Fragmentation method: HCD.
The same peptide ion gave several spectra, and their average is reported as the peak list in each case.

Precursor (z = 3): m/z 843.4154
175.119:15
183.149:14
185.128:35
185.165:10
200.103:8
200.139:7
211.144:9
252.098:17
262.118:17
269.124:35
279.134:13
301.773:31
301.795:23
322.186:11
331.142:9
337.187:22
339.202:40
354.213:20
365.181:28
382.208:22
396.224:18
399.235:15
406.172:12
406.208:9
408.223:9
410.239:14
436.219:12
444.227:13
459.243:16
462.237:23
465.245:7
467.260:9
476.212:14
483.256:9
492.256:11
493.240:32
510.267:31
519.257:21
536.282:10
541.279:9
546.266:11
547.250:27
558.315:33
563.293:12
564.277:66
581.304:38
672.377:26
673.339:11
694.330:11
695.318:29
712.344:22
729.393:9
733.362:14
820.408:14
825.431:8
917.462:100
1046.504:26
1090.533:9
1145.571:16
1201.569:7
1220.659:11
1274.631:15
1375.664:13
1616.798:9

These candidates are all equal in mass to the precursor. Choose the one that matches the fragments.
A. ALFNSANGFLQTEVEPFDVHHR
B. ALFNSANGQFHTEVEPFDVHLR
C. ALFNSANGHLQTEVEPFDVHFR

C
Matched b and y ions stand at 2 for A, 2 for B and 12 for C.

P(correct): 99%
Identified fragments:
  917.462 y7+
  185.128 b2+
  558.315 y4+
  1046.504 y8+
  462.237 int(LFNS)
  1145.571 y9+
  459.243 y3+
  175.119 y1+
  820.408 y6+
  733.362 b14-NH3++
  1375.664 y11+
  322.186 y2+
  673.339 y5+
  1616.798 y13+